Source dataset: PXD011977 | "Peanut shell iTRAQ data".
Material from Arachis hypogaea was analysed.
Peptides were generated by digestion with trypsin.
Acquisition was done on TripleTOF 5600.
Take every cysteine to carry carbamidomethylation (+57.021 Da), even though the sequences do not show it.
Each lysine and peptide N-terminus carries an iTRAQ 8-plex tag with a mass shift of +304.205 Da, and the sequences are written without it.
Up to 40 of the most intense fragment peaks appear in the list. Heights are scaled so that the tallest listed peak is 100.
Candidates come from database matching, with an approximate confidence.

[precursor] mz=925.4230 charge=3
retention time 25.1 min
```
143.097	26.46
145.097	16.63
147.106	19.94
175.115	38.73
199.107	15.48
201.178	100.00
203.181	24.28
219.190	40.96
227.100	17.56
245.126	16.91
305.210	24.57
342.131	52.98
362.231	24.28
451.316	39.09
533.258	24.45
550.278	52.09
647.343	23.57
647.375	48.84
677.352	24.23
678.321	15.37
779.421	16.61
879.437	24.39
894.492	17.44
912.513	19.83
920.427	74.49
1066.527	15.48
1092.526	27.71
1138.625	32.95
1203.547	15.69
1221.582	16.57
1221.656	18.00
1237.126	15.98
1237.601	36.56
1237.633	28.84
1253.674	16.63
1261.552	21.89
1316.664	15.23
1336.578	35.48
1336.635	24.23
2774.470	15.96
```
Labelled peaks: 920.427 b6; 451.316 y1; 879.437 y13++; 362.231 b1; 677.352 b4; 1261.552 b9; 894.492 y6-H2O
Assignment: GAEDENPEDFIDPETTSGDK (good)
Modified residues: only the fixed ones
Formula: C103[13C]14H180N28[15N]2O47
Theoretical neutral mass: 2773.3028 Da
Precursor error: -20.0 ppm
Share of listed intensity explained: 20%
Bonds covered: 6 of 19
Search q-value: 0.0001
Order taken from the database: A2-D4, E5-N6, E8-D9, F10-D19